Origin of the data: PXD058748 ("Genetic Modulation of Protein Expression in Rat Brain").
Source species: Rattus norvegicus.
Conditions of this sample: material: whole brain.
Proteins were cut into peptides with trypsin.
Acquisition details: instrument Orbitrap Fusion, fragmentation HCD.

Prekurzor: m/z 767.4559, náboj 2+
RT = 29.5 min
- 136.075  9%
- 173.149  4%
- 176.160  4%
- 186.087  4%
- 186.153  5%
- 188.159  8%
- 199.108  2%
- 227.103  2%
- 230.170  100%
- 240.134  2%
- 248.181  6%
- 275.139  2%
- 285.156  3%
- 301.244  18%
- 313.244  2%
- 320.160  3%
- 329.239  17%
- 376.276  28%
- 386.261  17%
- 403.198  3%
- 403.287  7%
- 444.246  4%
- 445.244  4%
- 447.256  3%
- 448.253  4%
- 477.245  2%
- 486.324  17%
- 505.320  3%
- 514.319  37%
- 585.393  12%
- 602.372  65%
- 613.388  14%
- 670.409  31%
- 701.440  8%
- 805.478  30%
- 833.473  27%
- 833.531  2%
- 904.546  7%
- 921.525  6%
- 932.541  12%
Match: (tmt)-VGQVGYVPEK(tmt) 99%
Monoisotopic mass: 1532.8968 Da
Error: +0.3 ppm
Share of listed intensity explained: 88%
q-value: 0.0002
Measured neutral mass: 1532.897 Da
Order not shown by the fragments: none
Fragment matches: cleaved tag (230.170), y3+ (602.372), b3+ (514.319), b5+ (670.409), a6+ (805.478), y1+ (376.276), b6+ (833.473), a1+ (301.244), b2+ (386.261), a3+ (486.324), b1+ (329.239), b4+ (613.388), b7+ (932.541), a4+ (585.393), immonium Y (136.075), y4+ (701.440), a7+ (904.546), y6+ (921.525), int GQ (186.087), int VGY (320.160), y2+ (505.320), int GQV (285.156), int PE (227.103), int PE-CO (199.108)